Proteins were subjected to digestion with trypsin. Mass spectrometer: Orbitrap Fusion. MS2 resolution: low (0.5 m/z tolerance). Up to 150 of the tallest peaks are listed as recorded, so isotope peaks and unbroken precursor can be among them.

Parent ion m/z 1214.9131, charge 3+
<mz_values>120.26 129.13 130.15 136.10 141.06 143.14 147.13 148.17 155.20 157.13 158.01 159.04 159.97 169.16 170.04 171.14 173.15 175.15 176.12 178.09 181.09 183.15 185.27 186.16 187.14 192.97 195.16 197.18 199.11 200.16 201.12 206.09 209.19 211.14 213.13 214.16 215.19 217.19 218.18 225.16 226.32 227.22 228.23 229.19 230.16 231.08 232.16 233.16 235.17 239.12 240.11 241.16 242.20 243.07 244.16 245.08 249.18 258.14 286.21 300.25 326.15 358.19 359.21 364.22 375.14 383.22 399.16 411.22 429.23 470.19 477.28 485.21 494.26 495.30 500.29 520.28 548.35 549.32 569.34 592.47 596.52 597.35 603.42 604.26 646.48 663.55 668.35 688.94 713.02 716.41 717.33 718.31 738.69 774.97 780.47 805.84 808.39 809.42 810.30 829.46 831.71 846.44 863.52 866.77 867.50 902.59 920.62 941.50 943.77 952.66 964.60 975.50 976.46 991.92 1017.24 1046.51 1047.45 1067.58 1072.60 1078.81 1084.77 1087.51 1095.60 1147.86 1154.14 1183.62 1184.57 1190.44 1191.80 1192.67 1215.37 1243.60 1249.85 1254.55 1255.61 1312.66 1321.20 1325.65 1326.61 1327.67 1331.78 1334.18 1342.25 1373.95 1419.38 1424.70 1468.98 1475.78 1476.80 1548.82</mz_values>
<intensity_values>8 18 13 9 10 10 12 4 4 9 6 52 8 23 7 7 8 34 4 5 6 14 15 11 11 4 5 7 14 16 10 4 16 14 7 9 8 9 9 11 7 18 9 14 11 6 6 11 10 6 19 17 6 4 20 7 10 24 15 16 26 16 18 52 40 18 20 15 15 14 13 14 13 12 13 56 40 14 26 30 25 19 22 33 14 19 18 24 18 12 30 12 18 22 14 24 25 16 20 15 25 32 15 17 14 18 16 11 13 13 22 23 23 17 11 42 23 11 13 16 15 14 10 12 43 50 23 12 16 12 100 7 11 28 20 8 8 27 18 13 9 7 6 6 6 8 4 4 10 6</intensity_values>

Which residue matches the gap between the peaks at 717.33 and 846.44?
They sit 129.11 apart, and that matches glutamate (E) (residue mass 129.04).

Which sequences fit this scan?
LAPEHPYPAAVDDVWAATQWVAAHAEELGGDAER (near certain, 99%)

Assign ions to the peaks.
y1	175.15
y3	375.14
y6	604.26
y7	717.33
y7++	359.21
y8	846.44
y9	975.50
y10	1046.51
y11	1183.62
y11++	592.47
y12	1254.55
y13	1325.65
y13++	663.55
y14	1424.70
y14++	713.02
y17++	920.62
y19++	991.92
y20++	1084.77
y22++	1191.80
y25++	1334.18
b2	185.27
b4	411.22
b4++	206.09
b5	548.35
b7	808.39
b13++	688.94
b14	1475.78
b15++	831.71
b17++	902.59
b19++	1017.24
y2-H2O	286.21
y3-NH3	358.19
b12-H2O	1243.60
a7	780.47
a2 or y1-H2O	157.13
b9 or b27+++	976.46
Y immonium	136.10
W immonium	159.04
b5 13C	549.32
y7 13C	718.31
b7 13C	809.42
y10 13C	1047.45
y11 13C	1184.57
y12 13C	1255.61
y13 13C	1326.61

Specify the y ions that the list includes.
y1, y3, y6, y7, y8, y9, y10, y11, y12, y13, y14, y17, y19, y20, y22 and y25.

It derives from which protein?
Lipase LipH (MSMEI_2983, I7G175), residues 120 to 153 (shared; other genes: 1).

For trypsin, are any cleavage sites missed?
No.

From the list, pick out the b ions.
b2, b4, b5, b7, b13, b14, b15, b17 and b19.